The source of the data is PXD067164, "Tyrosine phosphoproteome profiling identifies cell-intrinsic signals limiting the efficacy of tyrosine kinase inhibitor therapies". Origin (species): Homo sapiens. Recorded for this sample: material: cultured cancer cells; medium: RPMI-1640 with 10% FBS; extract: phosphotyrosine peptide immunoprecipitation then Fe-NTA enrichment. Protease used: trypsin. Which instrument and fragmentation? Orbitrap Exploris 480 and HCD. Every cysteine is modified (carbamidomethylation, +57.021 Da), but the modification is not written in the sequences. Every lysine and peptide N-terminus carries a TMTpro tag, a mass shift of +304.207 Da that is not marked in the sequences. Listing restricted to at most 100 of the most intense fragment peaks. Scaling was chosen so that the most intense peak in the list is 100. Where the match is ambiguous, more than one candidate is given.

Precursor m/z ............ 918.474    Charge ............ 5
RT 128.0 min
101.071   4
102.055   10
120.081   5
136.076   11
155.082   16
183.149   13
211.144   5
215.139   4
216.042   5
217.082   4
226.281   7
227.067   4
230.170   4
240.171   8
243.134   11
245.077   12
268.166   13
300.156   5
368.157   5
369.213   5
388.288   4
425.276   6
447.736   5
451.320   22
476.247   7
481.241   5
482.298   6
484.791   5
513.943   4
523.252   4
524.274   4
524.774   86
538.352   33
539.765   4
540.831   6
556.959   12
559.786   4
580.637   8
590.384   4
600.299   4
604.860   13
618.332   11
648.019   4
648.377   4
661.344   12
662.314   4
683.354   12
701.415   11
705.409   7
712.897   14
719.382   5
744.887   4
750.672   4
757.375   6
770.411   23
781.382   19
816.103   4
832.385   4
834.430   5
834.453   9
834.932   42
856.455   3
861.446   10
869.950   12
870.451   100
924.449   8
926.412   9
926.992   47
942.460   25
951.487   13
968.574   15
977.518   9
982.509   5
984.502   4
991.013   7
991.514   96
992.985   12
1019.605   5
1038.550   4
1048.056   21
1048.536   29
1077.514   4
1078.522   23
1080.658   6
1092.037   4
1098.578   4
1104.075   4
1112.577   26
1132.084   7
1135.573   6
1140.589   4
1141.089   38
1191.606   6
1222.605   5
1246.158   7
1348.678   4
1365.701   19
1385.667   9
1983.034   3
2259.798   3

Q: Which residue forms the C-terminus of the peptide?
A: Residue: lysine (K).

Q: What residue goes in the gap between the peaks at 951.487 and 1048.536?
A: Difference 97.049, in line with proline (P) (residue mass 97.053).

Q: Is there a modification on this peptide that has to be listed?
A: Yes. Modification list: phosphorylation on Y32.

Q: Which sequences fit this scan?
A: KLDDQSEDEALELEGPLITPGSGSIYSSPGLY[Phospho]SK
Certainty: firm, 99%

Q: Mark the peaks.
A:
  870.451 b10++
  991.514 b12++
  524.774 y6++
  926.992 b11++
  834.932 b9++
  1141.089 b15++
  538.352 y2+
  1048.536 y6+
  1112.577 b14++
  942.460 y15++
  770.411 b8++
  451.320 y1+
  1048.056 b13++
  781.382 y3+
  155.082 GP internal
  712.897 b7++
  268.166 GPL internal
  604.860 b5++
  183.149 PL-CO internal
  951.487 y5+
  992.985 y16++
  245.077 ED internal
  136.076 imm. Y
  243.134 LE internal
  102.055 imm. E
  861.446 b10-H2O++
  1385.667 y9+
  476.247 y5++
  1246.158 b17++
  1132.084 b15-H2O++
  1135.573 y7+
  1080.658 b4+
  425.276 PLIT internal
  540.831 b4++
  1222.605 y8+
  211.144 PL internal
  982.509 b12-H2O++
  216.042 imm. Y(ph)
  447.736 y4++
  300.156 LEG internal
  369.213 ITPG internal
  217.082 SE internal
  101.071 imm. Q
  648.377 b6++
  227.067 ED-H2O internal
  215.139 IT internal

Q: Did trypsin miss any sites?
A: It contains 1, located after K1.

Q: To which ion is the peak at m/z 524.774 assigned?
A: m/z 524.774 is assigned as y6++, that is, the last 6 residues (PGLYSK), charge 2+.

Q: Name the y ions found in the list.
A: y1, y2, y3, y4, y5, y6, y7, y8, y9, y15 and y16.